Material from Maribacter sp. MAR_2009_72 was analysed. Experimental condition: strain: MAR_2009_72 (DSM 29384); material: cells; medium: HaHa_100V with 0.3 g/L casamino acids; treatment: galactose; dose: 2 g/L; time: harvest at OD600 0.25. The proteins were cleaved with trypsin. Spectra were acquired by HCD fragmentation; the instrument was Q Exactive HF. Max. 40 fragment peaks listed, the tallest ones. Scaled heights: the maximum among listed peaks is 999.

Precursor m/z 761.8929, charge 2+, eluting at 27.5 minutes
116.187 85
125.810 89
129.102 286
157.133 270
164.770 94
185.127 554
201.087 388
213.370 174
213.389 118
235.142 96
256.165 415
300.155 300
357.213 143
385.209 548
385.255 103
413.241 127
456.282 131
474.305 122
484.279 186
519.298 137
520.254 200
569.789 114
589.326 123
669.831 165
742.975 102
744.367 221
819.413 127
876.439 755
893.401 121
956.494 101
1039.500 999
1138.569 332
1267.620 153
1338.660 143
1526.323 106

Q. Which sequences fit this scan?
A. ALAEVYGTEDAKQK
Confidence: 99%
Close rivals: nothing close

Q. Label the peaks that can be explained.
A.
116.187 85 ?
125.810 89 ?
129.102 286 y1-H2O
157.133 270 a2
164.770 94 ?
185.127 554 b2
201.087 388 internal AE
213.370 174 ?
213.389 118 ?
235.142 96 ?
256.165 415 b3
300.155 300 internal AEV
357.213 143 a4
385.209 548 b4
385.255 103 y3-H2O
413.241 127 internal LAEV
456.282 131 a5
474.305 122 y4
484.279 186 b5
519.298 137 ?
520.254 200 y9^2
569.789 114 y10^2
589.326 123 y5
669.831 165 y12^2
742.975 102 ?
744.367 221 ?
819.413 127 y7
876.439 755 y8
893.401 121 ?
956.494 101 ?
1039.500 999 y9
1138.569 332 y10
1267.620 153 y11
1338.660 143 y12
1526.323 106 ?

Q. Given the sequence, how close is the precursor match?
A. Error +2.5 ppm vs. calculated m/z 761.8910.

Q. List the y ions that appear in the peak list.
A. y4, y5, y7, y8, y9, y10, y11 and y12.

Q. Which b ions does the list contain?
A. b2, b3, b4 and b5.

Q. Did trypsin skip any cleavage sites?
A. 1: after K12.